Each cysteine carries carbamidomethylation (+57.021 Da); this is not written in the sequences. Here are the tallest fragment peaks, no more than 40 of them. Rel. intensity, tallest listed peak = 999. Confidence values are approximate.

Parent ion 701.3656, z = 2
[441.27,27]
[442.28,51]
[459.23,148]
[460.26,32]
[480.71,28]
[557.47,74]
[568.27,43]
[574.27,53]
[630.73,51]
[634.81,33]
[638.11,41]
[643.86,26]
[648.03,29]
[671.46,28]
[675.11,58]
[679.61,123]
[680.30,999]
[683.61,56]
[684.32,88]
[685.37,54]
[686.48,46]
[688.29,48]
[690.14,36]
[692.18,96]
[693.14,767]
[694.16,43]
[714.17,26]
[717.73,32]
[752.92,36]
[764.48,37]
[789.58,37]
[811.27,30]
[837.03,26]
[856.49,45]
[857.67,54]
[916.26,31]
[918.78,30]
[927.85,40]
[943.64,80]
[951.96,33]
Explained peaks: no ion series assigned
Candidate: none found
Observed mass: 1400.717 Da

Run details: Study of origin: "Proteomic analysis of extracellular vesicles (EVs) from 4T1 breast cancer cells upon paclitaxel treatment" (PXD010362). Organism: Mus musculus. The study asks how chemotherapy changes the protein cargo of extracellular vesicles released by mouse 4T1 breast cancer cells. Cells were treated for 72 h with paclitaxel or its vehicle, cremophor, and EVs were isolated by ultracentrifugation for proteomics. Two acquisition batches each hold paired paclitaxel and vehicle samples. The sample: strain: 4T1; material: extracellular vesicles; treatment: paclitaxel; time: 72 h; medium: EV-depleted medium with 5% FBS. Note that the instrument was LTQ Orbitrap Elite. Fragments were measured at unit resolution, so match them within 0.5 m/z.